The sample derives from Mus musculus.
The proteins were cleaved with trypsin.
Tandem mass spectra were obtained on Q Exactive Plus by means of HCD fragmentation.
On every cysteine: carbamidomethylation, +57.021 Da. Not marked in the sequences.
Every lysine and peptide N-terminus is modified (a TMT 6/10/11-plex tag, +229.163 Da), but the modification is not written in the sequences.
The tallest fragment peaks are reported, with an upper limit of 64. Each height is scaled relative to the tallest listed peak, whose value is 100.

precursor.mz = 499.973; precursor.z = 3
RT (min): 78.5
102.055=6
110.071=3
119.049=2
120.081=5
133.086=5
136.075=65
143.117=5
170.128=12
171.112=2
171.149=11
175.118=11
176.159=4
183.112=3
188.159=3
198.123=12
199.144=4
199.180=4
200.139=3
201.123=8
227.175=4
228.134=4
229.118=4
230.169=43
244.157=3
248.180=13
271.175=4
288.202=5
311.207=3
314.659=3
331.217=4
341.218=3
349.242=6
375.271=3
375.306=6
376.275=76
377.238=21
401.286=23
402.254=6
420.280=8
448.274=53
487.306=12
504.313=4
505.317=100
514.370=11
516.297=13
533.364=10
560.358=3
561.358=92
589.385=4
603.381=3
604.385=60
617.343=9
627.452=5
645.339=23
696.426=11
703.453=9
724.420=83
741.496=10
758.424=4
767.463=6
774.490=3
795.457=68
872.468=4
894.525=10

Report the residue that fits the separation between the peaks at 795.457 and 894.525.
Measured gap 99.068 versus residue mass 99.068: a match to valine (V).

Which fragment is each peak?
102.055 (Imm-E); 120.081 (Imm-F); 136.075 (Imm-Y); 143.117 (int. AV-CO); 171.112 (int. AV); 171.149 (int. VV-CO); 199.144 (int. VV); 201.123 (int. VE-CO); 229.118 (int. VE); 230.169 (tag ion); 244.157 (y2-H2O^2); 349.242 (a1); 376.275 (y1); 377.238 (b1); 420.280 (a2); 448.274 (b2); 487.306 (y2-H2O); 505.317 (y2); 533.364 (a3); 561.358 (b3); 604.385 (y3); 696.426 (a4); 703.453 (y4); 724.420 (b4); 767.463 (a5); 774.490 (y5); 795.457 (b5); 894.525 (b6)

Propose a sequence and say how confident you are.
FALYAVVEK (prob. 0.99)